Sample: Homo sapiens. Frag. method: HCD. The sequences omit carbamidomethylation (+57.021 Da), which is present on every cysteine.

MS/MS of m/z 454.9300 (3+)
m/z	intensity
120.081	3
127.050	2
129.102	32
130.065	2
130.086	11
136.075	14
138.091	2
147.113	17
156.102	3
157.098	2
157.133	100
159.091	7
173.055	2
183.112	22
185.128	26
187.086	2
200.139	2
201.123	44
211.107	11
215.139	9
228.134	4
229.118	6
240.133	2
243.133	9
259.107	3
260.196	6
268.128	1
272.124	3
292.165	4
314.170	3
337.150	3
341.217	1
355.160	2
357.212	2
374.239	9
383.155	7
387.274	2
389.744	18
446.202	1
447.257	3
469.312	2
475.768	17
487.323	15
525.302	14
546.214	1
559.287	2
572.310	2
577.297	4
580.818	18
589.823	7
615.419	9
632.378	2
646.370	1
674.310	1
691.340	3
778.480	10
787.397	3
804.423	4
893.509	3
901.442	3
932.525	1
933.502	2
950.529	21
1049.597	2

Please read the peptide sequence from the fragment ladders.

The 3+ precursor ion, m/z 454.9300, has neutral mass 1361.768 Da.

The y ladder begins at 19.018 (water plus a proton) and is read from the C-terminus:
y1 147.113: +128.095 = K
y2 260.196: +113.083 = L/I
y3 374.239: +114.043 = N
y4 487.323: +113.084 = L/I
y5 615.419: +128.096 = K
y6 778.480: +163.061 = Y
y7 893.509: +115.029 = D
y8 950.529: +57.020 = G
y9 1049.597: +99.068 = V
Intact peptide (MH+) less the final y ion: 313.18 = residues left unassigned

The b ladder begins at 1.007 (a proton) and is read from the N-terminus:
b2 185.128: +184.121 = maybe A + L/I; order not shown
b3 314.170: +129.042 = E

That gives <184.121>EVGDYKLNLK; these steps do not settle the rest. Mass does not tell L from I, so L stands for either.

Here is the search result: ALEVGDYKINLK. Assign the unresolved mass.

Gap 184.121 -> AL (184.121)
Its calculated mass is 1361.755 Da, and the precursor gives 1361.768.

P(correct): 90%
Peaks accounted for: 147.113 (y1) | 260.196 (y2) | 374.239 (y3) | 487.323 (y4) | 615.419 (y5) | 778.480 (y6) | 389.744 (y6²⁺) | 893.509 (y7) | 447.257 (y7²⁺) | 950.529 (y8) | 475.768 (y8²⁺) | 1049.597 (y9) | 525.302 (y9²⁺) | 589.823 (y10²⁺) | 646.370 (y11²⁺) | 185.128 (b2) | 314.170 (b3) | 129.102 (y1-H2O) | 130.086 (y1-NH3) | 357.212 (y3-NH3) | 469.312 (y4-H2O) | 932.525 (y8-H2O) | 933.502 (y8-NH3) | 580.818 (y10-H2O²⁺) | 157.133 (a2) | 157.098 (internal-VG) | 173.055 (internal-GD) | 200.139 (internal-IN-CO) | 201.123 (internal-EV-CO) | 211.107 (internal-EV-H2O) | 215.139 (internal-LE-CO) | 228.134 (internal-IN) | 229.118 (internal-EV) | 243.133 (internal-LE) | 272.124 (internal-VGD) | 292.165 (internal-YK) | 341.217 (internal-INL) | 136.075 (immonium Y)